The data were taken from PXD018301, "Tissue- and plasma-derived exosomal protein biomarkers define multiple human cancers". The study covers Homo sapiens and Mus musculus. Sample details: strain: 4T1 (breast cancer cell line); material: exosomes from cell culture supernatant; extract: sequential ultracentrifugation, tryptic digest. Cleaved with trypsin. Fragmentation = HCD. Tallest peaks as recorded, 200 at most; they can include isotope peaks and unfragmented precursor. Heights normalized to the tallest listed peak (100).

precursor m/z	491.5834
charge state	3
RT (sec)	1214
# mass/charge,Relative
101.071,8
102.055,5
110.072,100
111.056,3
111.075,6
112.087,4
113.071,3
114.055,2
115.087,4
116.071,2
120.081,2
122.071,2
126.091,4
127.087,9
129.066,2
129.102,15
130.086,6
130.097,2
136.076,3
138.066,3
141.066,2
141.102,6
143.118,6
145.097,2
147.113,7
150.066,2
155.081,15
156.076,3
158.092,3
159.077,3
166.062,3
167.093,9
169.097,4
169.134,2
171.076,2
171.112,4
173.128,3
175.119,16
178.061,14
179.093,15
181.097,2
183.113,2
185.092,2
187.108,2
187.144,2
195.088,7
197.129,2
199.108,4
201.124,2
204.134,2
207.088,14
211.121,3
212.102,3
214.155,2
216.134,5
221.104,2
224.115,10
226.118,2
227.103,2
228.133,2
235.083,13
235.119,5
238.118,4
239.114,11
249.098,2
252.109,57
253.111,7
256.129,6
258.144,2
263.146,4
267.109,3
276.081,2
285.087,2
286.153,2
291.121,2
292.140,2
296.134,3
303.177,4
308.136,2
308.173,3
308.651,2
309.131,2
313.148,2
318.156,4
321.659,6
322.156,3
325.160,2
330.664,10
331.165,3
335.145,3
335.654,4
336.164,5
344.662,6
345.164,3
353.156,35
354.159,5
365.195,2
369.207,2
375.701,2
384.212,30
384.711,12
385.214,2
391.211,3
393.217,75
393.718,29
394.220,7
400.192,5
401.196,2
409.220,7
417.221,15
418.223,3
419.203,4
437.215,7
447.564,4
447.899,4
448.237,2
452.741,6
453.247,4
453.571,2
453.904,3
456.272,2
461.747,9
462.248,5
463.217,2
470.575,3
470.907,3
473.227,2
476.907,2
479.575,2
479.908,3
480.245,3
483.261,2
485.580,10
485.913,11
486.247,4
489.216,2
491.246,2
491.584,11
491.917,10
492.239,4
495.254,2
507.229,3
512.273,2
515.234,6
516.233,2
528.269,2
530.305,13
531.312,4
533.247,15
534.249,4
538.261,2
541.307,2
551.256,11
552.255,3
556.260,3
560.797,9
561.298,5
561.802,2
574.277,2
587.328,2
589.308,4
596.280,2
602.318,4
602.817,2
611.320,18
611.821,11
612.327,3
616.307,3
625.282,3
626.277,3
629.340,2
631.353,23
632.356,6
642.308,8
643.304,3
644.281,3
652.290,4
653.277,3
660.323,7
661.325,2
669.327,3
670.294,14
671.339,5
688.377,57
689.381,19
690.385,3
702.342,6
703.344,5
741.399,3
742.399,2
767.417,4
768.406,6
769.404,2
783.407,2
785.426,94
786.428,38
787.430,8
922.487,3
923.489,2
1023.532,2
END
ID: (cam)-GHTPTHPGTLNQR, uncertain; else GH(cam)TPTHPGTLNQR, outside chance
The doubt is over which residue is modified.
Peak labels, assuming the first: 101.071 [Q immonium] | 110.072 [H immonium] | 111.075 [H immonium M+1] | 112.087 [R-NH3 immonium] | 127.087 [int(PG-CO)] | 141.066 [int(GT-H2O)] | 155.081 [int(PG)] | 158.092 [y1-NH3] | 159.077 [int(GT)] | 171.112 [int(TP-CO)] | 175.119 [y1] | 181.097 [int(TP-H2O)] | 199.108 [int(TP)] | 211.121 [int(HT-CO)] | 221.104 [int(HT-H2O)] | 224.115 [a2] | 228.133 [int(LN)] | 235.119 [int(HP)] | 238.118 [int(PGT-H2O)] | 239.114 [int(HT)] | 252.109 [b2] | 253.111 [b2 M+1] | 256.129 [int(PGT)] | 286.153 [y2-NH3] | 292.140 [int(HPG)] | 303.177 [y2] | 318.156 [int(HTP-H2O)] | 325.160 [a3] | 335.145 [b3-H2O] | 335.654 [b6-H2O++] | 336.164 [int(HTP)] | 344.662 [b6++] | 345.164 [b6++ M+1] | 353.156 [b3] | 354.159 [b3 M+1] | 384.212 [y7-H2O++] | 384.711 [y7-H2O++ M+1] | 385.214 [y7-H2O++ M+2] | 393.217 [y7++] | 393.718 [y7++ M+1] | 394.220 [y7++ M+2] | 400.192 [y3-NH3] | 401.196 [y3-NH3 M+1] | 417.221 [y3] | 418.223 [y3 M+1] | 437.215 [int(HTPT)] | 452.741 [y8-H2O++] | 453.247 [y8-H2O++ M+1] | 453.571 [y12+++] | 453.904 [y12+++ M+1] | 461.747 [y8++] | 462.248 [y8++ M+1] | 463.217 [b9-H2O++] | 485.580 [prec-H2O+++] | 485.913 [prec-NH3+++] | 486.247 [prec-NH3+++ M+1] | 491.584 [prec+++] | 491.917 [prec+++ M+1] | 512.273 [y9++] | 530.305 [y4] | 531.312 [y4 M+1] | 533.247 [b5-H2O] | 534.249 [b5-H2O M+1] | 551.256 [b5] | 552.255 [b5 M+1] | 560.797 [y10++] | 561.298 [y10++ M+1] | 561.802 [y10++ M+2] | 602.318 [y11-H2O++] | 602.817 [y11-H2O++ M+1] | 611.320 [y11++] | 611.821 [y11++ M+1] | 612.327 [y11++ M+2] | 631.353 [y5] | 632.356 [y5 M+1] | 688.377 [y6] | 689.381 [y6 M+1] | 690.385 [y6 M+2] | 767.417 [y7-H2O] | 768.406 [y7-NH3] | 769.404 [y7-NH3 M+1] | 785.426 [y7] | 786.428 [y7 M+1] | 787.430 [y7 M+2] | 922.487 [y8] | 923.489 [y8 M+1] | 1023.532 [y9]